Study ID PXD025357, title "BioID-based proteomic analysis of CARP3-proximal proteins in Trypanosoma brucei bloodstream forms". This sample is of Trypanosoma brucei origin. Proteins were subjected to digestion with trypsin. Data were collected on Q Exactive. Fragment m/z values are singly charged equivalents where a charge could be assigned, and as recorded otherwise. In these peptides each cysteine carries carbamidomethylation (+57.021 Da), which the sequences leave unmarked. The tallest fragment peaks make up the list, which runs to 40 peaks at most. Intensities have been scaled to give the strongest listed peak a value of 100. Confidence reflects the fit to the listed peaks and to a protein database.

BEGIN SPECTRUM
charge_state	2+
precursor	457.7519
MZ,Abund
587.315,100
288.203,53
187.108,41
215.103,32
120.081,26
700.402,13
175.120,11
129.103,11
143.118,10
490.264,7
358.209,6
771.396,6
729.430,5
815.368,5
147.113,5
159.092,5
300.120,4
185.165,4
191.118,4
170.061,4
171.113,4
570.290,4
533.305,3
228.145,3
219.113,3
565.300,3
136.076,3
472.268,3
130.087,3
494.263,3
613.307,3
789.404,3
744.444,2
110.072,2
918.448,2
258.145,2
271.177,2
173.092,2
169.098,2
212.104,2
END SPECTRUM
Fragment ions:
175.120	y(1)
187.108	a(2)
215.103	b(2)
271.177	y(2)-NH3
288.203	y(2)
300.120	int(PSD)
490.264	y(4)
494.263	b(5)-H2O
570.290	y(5)-NH3
587.315	y(5)
700.402	y(6)
Sequences that fit:
* DVIPSDIR (99%)
Calculated mass: 913.4869 Da
Explained intensity: 67%
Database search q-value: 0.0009